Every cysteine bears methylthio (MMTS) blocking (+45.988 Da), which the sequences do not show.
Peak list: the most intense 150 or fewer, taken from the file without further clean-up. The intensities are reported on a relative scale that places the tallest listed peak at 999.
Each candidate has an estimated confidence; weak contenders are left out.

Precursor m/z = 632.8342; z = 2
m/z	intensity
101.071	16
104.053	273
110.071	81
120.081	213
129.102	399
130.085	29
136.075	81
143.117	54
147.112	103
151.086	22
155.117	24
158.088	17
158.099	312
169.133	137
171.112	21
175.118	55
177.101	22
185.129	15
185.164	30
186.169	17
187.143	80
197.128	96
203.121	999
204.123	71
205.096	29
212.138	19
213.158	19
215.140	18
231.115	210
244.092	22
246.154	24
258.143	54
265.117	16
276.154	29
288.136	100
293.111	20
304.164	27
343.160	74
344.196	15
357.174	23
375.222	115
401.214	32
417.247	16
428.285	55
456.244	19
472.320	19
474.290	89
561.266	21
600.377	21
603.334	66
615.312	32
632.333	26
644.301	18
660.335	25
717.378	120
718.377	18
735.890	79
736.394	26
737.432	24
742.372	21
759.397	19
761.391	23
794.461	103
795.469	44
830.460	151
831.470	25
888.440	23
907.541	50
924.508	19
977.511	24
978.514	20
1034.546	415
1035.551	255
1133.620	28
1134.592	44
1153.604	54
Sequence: MVGFLNEVVEK
Confidence: 99%
PTMs: none
Molecular formula: C57H93N13O17S
Precursor mass error: +0.4 ppm
Backbone bonds with an ion: 10 of 10
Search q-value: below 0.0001
From protein: V-type proton ATPase subunit a, Golgi isoform (STV1, P37296)
Protein's organism: Saccharomyces cerevisiae
Residues whose order the peaks leave open: none
Peaks accounted for: 104.053 imm M, 120.081 imm F, 129.102 y1-H2O, 130.085 y1-NH3, 147.112 y1, 177.101 internal GF-CO, 203.121 a2, 204.123 a2 iso1, 205.096 internal GF, 231.115 b2, 244.092 internal NE, 258.143 y2-H2O, 276.154 y2, 288.136 b3, 304.164 internal VGF, 343.160 internal NEV, 357.174 internal LNE, 375.222 y3, 417.247 internal VGFL, 456.244 internal LNEV, 474.290 y4, 603.334 y5, 717.378 y6, 718.377 y6 iso1, 830.460 y7, 831.470 y7 iso1, 1034.546 y9, 1035.551 y9 iso1, 1133.620 y10

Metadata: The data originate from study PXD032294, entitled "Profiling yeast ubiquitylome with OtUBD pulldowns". Origin (species): Saccharomyces cerevisiae. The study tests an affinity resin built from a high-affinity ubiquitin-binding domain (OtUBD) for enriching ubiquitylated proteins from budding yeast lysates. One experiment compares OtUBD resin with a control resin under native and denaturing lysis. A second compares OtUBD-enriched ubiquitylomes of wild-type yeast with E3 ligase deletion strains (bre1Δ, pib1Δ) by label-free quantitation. Conditions of this sample: material: whole cell lysate, affinity pulldown eluate; medium: YPD; time: mid-exponential phase. The proteins were cleaved with trypsin. MS used: Q Exactive.